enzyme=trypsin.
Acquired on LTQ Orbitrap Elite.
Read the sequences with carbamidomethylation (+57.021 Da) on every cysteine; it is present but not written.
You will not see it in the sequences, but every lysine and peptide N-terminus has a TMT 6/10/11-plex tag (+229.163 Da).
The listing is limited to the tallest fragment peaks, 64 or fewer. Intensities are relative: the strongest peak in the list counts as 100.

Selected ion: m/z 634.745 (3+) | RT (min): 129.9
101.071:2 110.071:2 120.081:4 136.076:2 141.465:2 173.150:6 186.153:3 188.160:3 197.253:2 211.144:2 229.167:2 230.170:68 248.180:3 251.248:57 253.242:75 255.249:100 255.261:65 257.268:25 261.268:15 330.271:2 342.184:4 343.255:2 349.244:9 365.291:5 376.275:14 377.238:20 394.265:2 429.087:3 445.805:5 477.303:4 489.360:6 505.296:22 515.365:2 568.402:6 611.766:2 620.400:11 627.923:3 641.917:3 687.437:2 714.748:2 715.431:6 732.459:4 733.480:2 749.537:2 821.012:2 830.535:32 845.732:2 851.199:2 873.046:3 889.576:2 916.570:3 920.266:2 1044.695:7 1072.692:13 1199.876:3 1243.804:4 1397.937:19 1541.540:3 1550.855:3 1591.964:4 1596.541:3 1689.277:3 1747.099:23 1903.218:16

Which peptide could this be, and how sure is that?
FQPLKPIMLK
Assignment confidence: near certain
Not ruled out: none

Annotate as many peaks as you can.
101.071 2 imm(Q)
110.071 2 ?
120.081 4 imm(F)
136.076 2 ?
141.465 2 ?
173.150 6 ?
186.153 3 ?
188.160 3 ?
197.253 2 ?
211.144 2 ?
229.167 2 ?
230.170 68 tag ion
248.180 3 ?
251.248 57 ?
253.242 75 ?
255.249 100 ?
255.261 65 ?
257.268 25 ?
261.268 15 ?
330.271 2 ?
342.184 4 internal-PIM
343.255 2 ?
349.244 9 a1
365.291 5 ?
376.275 14 y1
377.238 20 b1
394.265 2 ?
429.087 3 ?
445.805 5 ?
477.303 4 a2
489.360 6 y2
505.296 22 b2
515.365 2 ?
568.402 6 internal-PLK
611.766 2 ?
620.400 11 y3
627.923 3 ?
641.917 3 b7^2
687.437 2 a4
714.748 2 ?
715.431 6 b4
732.459 4 ?
733.480 2 y4
749.537 2 ?
821.012 2 ?
830.535 32 y5
845.732 2 ?
851.199 2 ?
873.046 3 ?
889.576 2 ?
916.570 3 ?
920.266 2 ?
1044.695 7 a5
1072.692 13 b5
1199.876 3 ?
1243.804 4 ?
1397.937 19 y8
1541.540 3 ?
1550.855 3 ?
1591.964 4 ?
1596.541 3 ?
1689.277 3 ?
1747.099 23 ?
1903.218 16 ?

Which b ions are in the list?
b1, b2, b4, b5 and b7.

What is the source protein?
unspecific monooxygenase (A0A3Q2CTM9), residues 483 to 492.

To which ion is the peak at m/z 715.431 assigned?
Peak m/z 715.431 -> b4: the first 4 residues (FQPL), charge 1+.

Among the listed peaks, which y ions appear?
y1, y2, y3, y4, y5 and y8.